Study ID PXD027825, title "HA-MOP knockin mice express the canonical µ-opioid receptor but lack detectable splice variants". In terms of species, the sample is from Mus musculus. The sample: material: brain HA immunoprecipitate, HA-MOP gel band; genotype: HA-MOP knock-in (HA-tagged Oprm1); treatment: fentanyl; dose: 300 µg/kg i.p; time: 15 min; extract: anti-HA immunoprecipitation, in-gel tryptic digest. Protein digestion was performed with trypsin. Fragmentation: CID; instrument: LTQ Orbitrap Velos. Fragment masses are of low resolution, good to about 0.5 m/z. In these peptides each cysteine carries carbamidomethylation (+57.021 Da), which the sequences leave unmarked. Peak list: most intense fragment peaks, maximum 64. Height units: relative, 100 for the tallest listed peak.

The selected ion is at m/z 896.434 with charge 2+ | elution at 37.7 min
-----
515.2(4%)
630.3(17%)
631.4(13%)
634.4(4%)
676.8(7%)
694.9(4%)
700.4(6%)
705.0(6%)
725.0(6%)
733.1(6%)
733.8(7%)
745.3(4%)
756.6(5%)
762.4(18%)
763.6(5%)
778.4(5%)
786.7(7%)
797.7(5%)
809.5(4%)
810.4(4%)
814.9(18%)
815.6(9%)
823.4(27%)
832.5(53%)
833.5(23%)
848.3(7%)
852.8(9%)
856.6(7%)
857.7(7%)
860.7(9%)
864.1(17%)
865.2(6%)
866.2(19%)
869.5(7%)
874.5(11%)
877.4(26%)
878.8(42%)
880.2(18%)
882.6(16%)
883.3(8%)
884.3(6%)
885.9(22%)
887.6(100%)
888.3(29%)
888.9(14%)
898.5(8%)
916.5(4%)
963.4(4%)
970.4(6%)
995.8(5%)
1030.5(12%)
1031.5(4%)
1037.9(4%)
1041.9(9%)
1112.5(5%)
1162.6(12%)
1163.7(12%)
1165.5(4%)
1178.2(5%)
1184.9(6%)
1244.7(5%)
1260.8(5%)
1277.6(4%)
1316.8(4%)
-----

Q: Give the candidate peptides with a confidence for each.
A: SVGRDDREDITHTYK 0.99

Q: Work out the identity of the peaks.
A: 515.2 (b5), 630.3 (b6), 762.4 (y6), 763.6 (y6 iso1), 823.4 (b14(2+)), 877.4 (y7), 887.6 (precursor-18(2+)), 898.5 (b8-17), 1030.5 (b9), 1031.5 (b9 iso1), 1162.6 (y9), 1244.7 (b11), 1277.6 (y10)